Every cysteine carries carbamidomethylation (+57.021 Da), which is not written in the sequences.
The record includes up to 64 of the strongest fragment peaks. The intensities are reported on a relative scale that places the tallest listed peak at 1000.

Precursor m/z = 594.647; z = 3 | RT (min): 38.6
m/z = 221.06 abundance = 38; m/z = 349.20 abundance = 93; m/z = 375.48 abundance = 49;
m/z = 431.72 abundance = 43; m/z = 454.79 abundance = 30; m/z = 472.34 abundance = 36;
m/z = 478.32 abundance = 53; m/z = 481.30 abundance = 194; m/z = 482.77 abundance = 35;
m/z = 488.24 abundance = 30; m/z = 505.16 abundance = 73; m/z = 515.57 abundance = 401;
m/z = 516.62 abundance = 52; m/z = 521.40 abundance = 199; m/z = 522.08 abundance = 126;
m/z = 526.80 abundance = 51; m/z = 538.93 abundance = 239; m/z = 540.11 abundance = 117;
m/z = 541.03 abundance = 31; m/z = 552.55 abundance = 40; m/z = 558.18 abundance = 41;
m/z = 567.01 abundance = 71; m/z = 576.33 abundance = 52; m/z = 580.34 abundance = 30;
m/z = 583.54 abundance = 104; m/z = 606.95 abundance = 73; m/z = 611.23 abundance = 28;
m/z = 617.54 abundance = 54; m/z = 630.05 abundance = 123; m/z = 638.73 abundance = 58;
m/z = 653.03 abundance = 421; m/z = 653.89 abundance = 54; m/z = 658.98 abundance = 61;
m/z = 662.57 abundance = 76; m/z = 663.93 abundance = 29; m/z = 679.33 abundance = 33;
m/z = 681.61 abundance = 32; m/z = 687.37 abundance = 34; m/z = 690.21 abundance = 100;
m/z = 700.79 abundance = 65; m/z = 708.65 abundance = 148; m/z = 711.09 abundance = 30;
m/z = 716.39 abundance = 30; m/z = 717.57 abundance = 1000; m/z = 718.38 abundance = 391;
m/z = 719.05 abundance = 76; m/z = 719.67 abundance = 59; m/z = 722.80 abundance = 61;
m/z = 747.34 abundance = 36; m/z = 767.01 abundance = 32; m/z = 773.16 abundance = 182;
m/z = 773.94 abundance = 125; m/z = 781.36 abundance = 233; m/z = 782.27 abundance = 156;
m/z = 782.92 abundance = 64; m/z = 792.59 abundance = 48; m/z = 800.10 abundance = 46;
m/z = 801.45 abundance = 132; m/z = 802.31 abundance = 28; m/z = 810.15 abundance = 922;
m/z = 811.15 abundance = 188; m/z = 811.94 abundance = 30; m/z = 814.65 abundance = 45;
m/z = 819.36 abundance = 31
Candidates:
1) YGQEDIDVIGLTFRR (0.99)
Mods: none | Calculated monoisotopic mass: 1780.9108 Da | Matched intensity: 44% | Neutral mass: 1780.919 Da | Residues whose order the peaks leave open: E4-I6, V8-R15
Peak identities:
717.57	y12++
810.15	y14++
653.03	y11++ or b12++
538.93	y9++
781.36	y13++
521.40	y13+++
481.30	y8++
349.20	b3
221.06	b2

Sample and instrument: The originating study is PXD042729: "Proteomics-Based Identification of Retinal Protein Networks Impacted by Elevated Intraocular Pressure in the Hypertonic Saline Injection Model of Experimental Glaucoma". Sample origin: Rattus norvegicus. Experimental condition: strain: Brown Norway; material: retina. Peptides were produced with trypsin as the protease. Mass spectrometer: LTQ Orbitrap Velos. Fragments were measured at unit resolution, so match them within 0.5 m/z.